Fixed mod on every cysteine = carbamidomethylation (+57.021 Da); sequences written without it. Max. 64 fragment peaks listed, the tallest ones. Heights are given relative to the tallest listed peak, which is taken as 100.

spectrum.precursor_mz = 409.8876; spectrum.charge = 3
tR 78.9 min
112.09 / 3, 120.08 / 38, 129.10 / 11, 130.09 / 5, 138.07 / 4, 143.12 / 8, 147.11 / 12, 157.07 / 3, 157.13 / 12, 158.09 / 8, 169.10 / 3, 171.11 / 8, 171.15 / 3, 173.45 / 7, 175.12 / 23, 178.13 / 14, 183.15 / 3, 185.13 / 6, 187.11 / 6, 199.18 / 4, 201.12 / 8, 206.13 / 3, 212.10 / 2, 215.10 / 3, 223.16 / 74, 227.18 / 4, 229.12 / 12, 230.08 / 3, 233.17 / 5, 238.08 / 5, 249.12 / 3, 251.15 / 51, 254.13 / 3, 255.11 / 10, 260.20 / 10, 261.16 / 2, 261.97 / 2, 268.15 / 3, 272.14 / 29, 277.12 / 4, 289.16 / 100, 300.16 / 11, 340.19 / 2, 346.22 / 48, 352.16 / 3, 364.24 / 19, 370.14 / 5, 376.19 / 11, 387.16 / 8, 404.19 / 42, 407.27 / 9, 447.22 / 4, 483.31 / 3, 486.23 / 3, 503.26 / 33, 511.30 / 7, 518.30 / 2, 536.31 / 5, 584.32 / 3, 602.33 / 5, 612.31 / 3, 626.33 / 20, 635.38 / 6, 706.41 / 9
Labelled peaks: 175.12 y1 +R | 289.16 y2 +N | 404.19 y3 +D | 503.26 y4 +V | 602.33 y5 +V | 251.15 b2 +HI | 364.24 b3 +L | 511.30 b4 +F | 626.33 b5 +D | 158.09 y1-NH3 | 272.14 y2-NH3 | 387.16 y3-NH3 | 486.23 y4-NH3 | 584.32 y5-H2O | 346.22 b3-H2O | 223.16 a2 | 483.31 a4 | 187.11 int DV-CO | 199.18 int IL-CO | 215.10 int DV | 227.18 int IL | 230.08 int DN | 233.17 int LF-CO | 261.16 int LF | 376.19 int LFD | 112.09 imm R-NH3 | 120.08 imm F
Candidate: HILFDVVDNR
Conf.: 99%
Molecular formula: C55H86N16O16 | Calculated monoisotopic mass: 1226.6408 Da | Precursor mass error: +0.2 ppm | Cleavages seen: 8 of 9 | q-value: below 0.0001 | From protein: Protein translocase subunit SecA (secA, Q8RI93) | Organism: Fusobacterium nucleatum | Neutral mass: 1226.641 Da

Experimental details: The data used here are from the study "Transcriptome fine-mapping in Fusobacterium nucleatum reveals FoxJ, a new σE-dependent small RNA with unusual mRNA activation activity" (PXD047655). This sample is of Fusobacterium nucleatum subsp. nucleatum ATCC 23726 origin. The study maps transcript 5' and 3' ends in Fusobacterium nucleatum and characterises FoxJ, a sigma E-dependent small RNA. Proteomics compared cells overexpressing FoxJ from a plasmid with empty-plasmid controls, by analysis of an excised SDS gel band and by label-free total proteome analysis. Recorded for this sample: strain: ATCC 23726; material: cells; genome: NZ_CP028109.1. Proteins were proteolysed with trypsin. Recorded with HCD fragmentation (instrument: Orbitrap Fusion).